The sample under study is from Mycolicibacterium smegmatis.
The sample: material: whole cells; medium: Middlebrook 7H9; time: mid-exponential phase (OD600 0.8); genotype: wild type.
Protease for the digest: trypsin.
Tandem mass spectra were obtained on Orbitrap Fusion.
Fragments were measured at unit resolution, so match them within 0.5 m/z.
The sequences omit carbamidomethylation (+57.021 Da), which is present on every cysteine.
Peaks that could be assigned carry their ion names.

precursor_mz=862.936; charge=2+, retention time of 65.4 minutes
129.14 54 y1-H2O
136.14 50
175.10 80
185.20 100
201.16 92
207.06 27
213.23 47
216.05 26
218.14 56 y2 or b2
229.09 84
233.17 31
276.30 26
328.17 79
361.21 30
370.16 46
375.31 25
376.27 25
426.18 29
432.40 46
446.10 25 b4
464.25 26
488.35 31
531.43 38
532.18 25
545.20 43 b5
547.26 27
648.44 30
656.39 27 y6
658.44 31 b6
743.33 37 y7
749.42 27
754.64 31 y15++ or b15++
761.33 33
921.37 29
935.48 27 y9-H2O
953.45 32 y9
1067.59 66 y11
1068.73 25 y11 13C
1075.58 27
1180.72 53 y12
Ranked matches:
1. GCPMVLGGPLSHVMAAK | 99%
PTMs: only the fixed ones
Chemical formula: C74H125N21O20S3
Share of listed intensity explained: 31%
Bond coverage: 6 of 16
From protein: Serine hydroxymethyltransferase (glyA, A0R2V7)
Protein positions: 314-330
Measured neutral mass: 1723.857 Da
Order not fixed by the main ion series: G1-M4, P9-L10, H12-K17